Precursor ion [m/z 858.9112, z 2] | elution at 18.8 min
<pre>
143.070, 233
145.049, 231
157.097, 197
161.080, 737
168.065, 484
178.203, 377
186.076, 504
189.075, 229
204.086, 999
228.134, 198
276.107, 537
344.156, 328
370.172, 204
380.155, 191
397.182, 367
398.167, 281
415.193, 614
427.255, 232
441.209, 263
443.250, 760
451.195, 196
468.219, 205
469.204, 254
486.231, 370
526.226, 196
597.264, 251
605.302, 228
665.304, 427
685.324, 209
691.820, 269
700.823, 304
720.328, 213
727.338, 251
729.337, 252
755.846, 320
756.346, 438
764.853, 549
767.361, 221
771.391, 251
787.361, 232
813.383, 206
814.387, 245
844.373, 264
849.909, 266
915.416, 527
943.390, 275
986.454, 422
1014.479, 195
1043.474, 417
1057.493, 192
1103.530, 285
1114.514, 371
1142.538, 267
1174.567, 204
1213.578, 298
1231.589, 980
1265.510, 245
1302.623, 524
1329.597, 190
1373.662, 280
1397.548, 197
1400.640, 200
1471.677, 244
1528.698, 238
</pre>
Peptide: ASANAAGAAQDKASDAAGVA
Confidence in the match: 99%
Modified residues: none
Precursor mass error: +0.2 ppm
Explained intensity: 49%
Bond coverage: 12 of 19
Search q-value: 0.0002
Protein: Uncharacterized protein (LOC112290713, A9S6V7)
Position in protein: 54-73
Species: Physcomitrium patens
Measured neutral mass: 1715.808 Da
Order not shown by the fragments: A1-N4, D11-D15
Ion assignments: 1231.589 = y14, 415.193 = b5, 764.853 = b18(2+), 1302.623 = y15, 756.346 = b18-NH3(2+), 665.304 = b15(2+), 486.231 = b6, 397.182 = b5-H2O, 344.156 = b4, 755.846 = b18-H2O(2+), 700.823 = b16(2+), 1213.578 = y14-H2O, 1103.530 = y12, 398.167 = b5-NH3, 1373.662 = y16, 691.820 = b16-H2O(2+), 849.909 = prec-H2O(2+), 469.204 = b6-NH3, 597.264 = b8-NH3, 727.338 = b17-H2O(2+), 814.387 = b19(2+), 1471.677 = b17, 1528.698 = b18, 685.324 = b9, 813.383 = b10, 468.219 = b6-H2O, 1174.567 = y13, 1400.640 = b16, 228.134 = y3-H2O, 157.097 = int. GV, 526.226 = b7-NH3, 1014.479 = y11-H2O, 1329.597 = b15

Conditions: This one is from Physcomitrium patens. Experimental condition: material: gametophore; extract: endogenous peptides. Which protease was used? None; the peptides were measured undigested. Measured on Q Exactive HF (HCD).